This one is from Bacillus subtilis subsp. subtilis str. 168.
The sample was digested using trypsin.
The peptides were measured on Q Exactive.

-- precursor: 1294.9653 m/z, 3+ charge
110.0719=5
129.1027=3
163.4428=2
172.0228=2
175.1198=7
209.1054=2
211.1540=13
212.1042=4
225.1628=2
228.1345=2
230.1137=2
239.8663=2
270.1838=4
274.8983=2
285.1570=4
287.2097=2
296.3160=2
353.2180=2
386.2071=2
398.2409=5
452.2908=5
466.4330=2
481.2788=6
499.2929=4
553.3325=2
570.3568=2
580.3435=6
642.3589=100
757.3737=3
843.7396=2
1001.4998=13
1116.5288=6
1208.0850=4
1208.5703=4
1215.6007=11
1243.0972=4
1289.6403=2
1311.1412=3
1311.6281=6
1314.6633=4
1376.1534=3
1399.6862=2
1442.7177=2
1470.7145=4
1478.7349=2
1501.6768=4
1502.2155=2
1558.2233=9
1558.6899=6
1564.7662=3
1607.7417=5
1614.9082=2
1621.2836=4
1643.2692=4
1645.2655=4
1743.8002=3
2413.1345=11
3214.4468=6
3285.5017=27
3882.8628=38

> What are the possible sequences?
LGVQTVAVDSYEHAPAMQVAHNSYVVDMLDPEQIR
Estimated probability: 0.99

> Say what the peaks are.
110.0719	imm(H)
175.1198	y1
212.1042	int QT-H2O
228.1345	int VQ
230.1137	int QT
270.1838	b3
285.1570	int GVQ
398.2409	b4
481.2788	b5-H2O
499.2929	b5
580.3435	b6-H2O
642.3589	y5
757.3737	y6
1001.4998	y8
1116.5288	y9
1215.6007	y10
1311.1412	y23(2+)
1314.6633	y11
1399.6862	b13
1442.7177	a14
1470.7145	b14
1558.2233	y27(2+)
1564.7662	y13
1607.7417	y28(2+)
1621.2836	b30(2+)
1643.2692	y29(2+)
2413.1345	y21
3214.4468	y28
3285.5017	y29
3882.8628	precursor

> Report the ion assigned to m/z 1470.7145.
The peak at m/z 1470.7145 is b14: the first 14 residues (LGVQTVAVDSYEHA), charge 1+.

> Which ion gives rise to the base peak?
You are looking at y5 at m/z 642.3589, which corresponds to the last 5 residues (PEQIR), charge 1+.

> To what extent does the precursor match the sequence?
Using the theoretical m/z of 1294.9645, one obtains an error of +0.6 ppm.